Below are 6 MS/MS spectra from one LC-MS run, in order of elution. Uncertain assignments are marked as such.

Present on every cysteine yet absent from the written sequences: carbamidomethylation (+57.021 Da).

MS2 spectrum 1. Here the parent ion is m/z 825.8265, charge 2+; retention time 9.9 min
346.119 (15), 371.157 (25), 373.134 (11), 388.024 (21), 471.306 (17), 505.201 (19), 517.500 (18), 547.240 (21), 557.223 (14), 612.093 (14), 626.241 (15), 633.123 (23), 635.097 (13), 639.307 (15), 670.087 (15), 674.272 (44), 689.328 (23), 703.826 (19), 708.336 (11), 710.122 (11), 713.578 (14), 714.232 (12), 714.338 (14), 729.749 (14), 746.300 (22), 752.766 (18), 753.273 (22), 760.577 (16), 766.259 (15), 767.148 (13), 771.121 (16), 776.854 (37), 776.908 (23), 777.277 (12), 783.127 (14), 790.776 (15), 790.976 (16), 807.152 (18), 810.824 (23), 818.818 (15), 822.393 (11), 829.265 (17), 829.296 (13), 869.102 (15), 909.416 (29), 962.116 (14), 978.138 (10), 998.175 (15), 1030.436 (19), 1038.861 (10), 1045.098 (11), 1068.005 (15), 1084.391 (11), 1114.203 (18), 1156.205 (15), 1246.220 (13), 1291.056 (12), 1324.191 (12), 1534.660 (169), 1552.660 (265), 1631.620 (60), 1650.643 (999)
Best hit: SSES(+79.97)PSSSPSS(+79.97)PARK (55%); alternatively SSES(+79.97)PSSSPS(+79.97)SPARK (10%); alternatively SSESPS(+79.97)SSPSS(+79.97)PARK (10%)
Positional isomers that this scan does not fully resolve.
Identified fragments, taking the likeliest candidate: {"prec": 1650.643, "y12^2+": 674.272, "y8": 909.416, "b14^2+ isotope": 753.273, "b14^2+": 752.766, "y4": 471.306, "b8": 829.265, "b6-H3PO4": 557.223, "b4-H3PO4": 373.134, "y7": 822.393}

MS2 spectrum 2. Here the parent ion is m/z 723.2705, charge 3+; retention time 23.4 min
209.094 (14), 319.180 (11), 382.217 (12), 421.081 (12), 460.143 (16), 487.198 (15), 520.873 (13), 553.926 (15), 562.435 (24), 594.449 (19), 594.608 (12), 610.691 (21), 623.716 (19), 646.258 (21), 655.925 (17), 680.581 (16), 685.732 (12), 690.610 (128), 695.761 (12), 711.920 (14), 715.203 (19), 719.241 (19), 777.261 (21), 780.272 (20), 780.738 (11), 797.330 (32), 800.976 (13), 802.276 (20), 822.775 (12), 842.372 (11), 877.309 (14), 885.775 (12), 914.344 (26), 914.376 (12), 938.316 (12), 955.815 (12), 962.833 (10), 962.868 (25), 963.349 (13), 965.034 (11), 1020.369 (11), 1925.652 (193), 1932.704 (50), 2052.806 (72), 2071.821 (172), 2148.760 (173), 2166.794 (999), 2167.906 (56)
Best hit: unassigned

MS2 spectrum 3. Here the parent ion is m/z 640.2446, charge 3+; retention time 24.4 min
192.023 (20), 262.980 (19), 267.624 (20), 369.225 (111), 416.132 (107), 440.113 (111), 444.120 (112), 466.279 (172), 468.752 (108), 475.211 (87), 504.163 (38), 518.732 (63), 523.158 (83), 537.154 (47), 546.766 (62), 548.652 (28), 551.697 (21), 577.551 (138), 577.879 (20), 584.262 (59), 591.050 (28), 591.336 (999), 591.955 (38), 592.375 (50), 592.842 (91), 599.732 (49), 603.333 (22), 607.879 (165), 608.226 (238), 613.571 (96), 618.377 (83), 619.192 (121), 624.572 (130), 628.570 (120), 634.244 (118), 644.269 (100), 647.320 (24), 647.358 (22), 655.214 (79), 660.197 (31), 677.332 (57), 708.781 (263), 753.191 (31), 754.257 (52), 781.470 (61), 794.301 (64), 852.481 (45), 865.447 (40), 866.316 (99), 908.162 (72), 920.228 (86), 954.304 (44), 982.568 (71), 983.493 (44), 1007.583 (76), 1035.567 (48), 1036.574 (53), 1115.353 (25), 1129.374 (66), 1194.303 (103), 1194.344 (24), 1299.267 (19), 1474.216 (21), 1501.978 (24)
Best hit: S(+79.97)TAYEDY(+79.97)YYHPPPR (15%); alternatively STAY(+79.97)EDY(+79.97)YYHPPPR (15%); alternatively STAY(+79.97)EDYYY(+79.97)HPPPR (10%); alternatively S(+79.97)TAYEDYYY(+79.97)HPPPR (10%)
Positional isomers that this scan does not fully resolve.
Identified fragments, taking the likeliest candidate: {"y10^2+": 708.781, "y4": 466.279, "prec-H2O^3+": 634.244, "y3": 369.225, "y9^2+": 644.269, "y5": 603.333}

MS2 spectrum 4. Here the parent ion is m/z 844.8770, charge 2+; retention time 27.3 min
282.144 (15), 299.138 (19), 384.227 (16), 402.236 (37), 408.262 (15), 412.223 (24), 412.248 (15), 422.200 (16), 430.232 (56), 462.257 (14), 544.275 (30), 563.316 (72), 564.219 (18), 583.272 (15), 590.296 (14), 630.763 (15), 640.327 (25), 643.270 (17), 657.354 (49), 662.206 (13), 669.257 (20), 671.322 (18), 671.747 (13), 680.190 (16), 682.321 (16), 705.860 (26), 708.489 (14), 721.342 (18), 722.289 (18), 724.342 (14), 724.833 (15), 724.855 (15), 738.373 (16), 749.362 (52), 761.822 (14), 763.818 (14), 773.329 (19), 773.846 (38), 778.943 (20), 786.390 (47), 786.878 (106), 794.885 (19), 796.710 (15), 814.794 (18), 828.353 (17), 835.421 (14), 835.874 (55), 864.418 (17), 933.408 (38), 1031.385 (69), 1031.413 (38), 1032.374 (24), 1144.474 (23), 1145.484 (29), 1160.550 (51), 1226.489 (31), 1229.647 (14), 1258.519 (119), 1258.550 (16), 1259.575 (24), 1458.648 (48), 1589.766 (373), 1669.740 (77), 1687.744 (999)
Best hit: no reliable match

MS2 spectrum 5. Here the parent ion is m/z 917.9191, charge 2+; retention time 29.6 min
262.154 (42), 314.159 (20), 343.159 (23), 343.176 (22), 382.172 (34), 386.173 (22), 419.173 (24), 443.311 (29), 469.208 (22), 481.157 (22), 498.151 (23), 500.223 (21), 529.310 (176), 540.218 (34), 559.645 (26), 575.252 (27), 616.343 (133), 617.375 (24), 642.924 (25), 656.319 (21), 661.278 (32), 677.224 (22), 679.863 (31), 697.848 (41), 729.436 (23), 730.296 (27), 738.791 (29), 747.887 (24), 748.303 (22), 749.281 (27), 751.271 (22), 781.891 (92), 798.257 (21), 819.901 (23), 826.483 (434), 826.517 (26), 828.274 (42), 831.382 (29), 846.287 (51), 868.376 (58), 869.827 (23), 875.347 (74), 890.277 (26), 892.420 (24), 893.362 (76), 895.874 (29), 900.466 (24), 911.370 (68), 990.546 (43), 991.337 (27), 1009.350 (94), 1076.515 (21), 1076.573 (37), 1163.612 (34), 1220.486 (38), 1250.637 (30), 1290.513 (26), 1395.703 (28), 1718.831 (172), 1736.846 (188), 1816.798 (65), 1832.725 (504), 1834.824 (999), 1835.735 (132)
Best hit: SSS(+79.97)VGSSSSYPISPAVSR (70%); alternatively SSSVGS(+79.97)SSSYPISPAVSR (10%); alternatively S(+79.97)SSVGSSSSYPISPAVSR (10%); alternatively SS(+79.97)SVGSSSSYPISPAVSR (5%)
Positional isomers that this scan does not fully resolve.
Species: Homo sapiens
Identified fragments, taking the likeliest candidate: {"prec": 1834.824, "y8": 826.483, "y5": 529.310, "y6": 616.343, "b10": 1009.350, "y16-H3PO4^2+": 781.891, "b10-H3PO4": 911.370, "b9": 846.287, "b9-H2O": 828.274, "y2": 262.154, "y14^2+": 697.848, "y10": 1076.573, "y11": 1163.612, "b8-H3PO4": 661.278, "y12": 1250.637, "b10-H2O": 991.337, "y7": 729.436, "b4-H3PO4": 343.159, "b9-H3PO4": 748.303}

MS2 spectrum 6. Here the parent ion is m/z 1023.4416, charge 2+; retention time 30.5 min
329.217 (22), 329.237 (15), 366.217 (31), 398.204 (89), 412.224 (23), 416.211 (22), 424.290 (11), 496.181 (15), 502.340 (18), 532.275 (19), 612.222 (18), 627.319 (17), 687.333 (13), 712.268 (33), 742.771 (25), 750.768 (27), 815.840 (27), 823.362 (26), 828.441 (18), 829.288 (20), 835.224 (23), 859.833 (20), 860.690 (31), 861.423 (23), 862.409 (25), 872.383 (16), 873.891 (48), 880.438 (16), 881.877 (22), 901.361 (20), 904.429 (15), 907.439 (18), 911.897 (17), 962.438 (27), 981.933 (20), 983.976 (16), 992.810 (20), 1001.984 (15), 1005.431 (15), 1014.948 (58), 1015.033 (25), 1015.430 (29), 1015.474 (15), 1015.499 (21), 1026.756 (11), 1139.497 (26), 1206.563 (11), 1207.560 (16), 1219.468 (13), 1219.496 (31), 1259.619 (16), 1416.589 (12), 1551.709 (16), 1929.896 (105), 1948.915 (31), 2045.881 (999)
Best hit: SQSLPNSLDYTQTS(+79.97)DPGR (65%); alternatively SQSLPNSLDYTQT(+79.97)SDPGR (25%)
Positional isomers that this scan does not fully resolve.
Species: Homo sapiens
Identified fragments, taking the likeliest candidate: {"prec": 2045.881, "b4-H2O": 398.204, "prec-NH3^2+": 1014.948, "y6": 712.268, "y14^2+": 815.840, "b4": 416.211, "b6": 627.319, "b11 isotope": 1207.560, "y15^2+": 872.383, "y10": 1219.468, "b11": 1206.563}

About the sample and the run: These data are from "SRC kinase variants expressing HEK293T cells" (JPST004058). The sample was prepared from Homo sapiens. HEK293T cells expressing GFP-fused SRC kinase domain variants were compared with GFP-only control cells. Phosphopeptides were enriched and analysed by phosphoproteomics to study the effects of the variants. Conditions of this sample: strain: HEK293T; material: cell lysate; extract: TiO2 phosphopeptide enrichment. Digestion of the proteins employed trypsin.